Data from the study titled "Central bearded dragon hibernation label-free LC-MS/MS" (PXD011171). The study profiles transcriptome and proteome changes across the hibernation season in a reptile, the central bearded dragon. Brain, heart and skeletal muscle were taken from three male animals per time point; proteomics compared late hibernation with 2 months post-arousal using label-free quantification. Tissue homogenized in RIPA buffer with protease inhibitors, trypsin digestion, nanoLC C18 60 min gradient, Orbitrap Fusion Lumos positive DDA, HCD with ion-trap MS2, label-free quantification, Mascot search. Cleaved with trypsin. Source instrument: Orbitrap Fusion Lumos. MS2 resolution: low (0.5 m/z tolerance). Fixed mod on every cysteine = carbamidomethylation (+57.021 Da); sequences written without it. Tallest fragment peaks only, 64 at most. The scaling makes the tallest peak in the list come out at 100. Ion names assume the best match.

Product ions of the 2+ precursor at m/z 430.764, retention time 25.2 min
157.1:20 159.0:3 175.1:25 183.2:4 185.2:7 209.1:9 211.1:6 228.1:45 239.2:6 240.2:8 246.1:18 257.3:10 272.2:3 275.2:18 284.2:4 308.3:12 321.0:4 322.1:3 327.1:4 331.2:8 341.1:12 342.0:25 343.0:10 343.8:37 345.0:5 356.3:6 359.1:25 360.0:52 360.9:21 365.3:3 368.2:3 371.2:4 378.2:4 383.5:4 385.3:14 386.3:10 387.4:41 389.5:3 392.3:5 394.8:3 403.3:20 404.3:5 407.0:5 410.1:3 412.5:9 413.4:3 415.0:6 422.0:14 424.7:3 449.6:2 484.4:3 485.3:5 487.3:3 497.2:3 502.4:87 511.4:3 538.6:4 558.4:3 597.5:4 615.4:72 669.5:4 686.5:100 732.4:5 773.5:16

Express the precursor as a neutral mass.
859.513 Da. Working: subtract the proton mass 1.00728 from the m/z, then multiply by 2.

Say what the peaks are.
275.2 = y2 +KK; 403.3 = y3 +Q; 502.4 = y4 +V; 615.4 = y5 +I; 308.3 = y5^2; 686.5 = y6 +A; 343.8 = y6^2; 773.5 = y7 +S; 387.4 = y7^2; 175.1 = b2 +SS; 246.1 = b3 +A; 359.1 = b4 +I; 257.3 = y2-18; 385.3 = y3-18; 485.3 = y4-17; 597.5 = y5-18; 669.5 = y6-17; 157.1 = b2-18; 228.1 = b3-18; 331.2 = a4; 422.0 = p-18^2; 404.3 = y3+i

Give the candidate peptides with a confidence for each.
SSAIVQKK - near certain, 99%

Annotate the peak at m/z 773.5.
Ion: y7. m/z: 773.5. Corresponds to the last 7 residues (SAIVQKK), charge 1+.

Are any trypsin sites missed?
1 found, after K7.

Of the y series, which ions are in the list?
y2, y3, y4, y5, y6 and y7.